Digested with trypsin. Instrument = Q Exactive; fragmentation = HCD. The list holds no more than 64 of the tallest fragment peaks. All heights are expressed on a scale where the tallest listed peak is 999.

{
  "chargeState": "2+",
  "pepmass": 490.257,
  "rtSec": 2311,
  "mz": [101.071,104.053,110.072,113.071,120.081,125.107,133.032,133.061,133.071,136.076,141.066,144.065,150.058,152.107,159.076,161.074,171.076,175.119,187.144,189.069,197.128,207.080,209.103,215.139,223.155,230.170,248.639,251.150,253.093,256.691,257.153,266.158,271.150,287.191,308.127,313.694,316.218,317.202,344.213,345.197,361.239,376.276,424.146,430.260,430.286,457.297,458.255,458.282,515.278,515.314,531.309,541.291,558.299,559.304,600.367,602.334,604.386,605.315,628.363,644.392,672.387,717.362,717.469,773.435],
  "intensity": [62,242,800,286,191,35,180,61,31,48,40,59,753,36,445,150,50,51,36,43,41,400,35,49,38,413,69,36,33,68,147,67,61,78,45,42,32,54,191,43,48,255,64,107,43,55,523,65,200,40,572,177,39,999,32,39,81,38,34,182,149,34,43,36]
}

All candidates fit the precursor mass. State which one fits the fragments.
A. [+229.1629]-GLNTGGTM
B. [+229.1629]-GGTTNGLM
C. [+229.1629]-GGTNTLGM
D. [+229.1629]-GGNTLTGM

D
b and y ions matched to peaks: 4 for A, 4 for B, 6 for C and 9 for D.

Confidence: 99%
Annotation:
104.053: M immonium
150.058: y1+
189.069: y2-H2O+
207.080: y2+
230.170: whole tag
287.191: b1+
308.127: y3+
316.218: a2+
344.213: b2+
430.260: a3+
458.255: b3+
531.309: a4+
541.291: b4-H2O+
559.304: b4+
644.392: a5+
672.387: b5+
773.435: b6+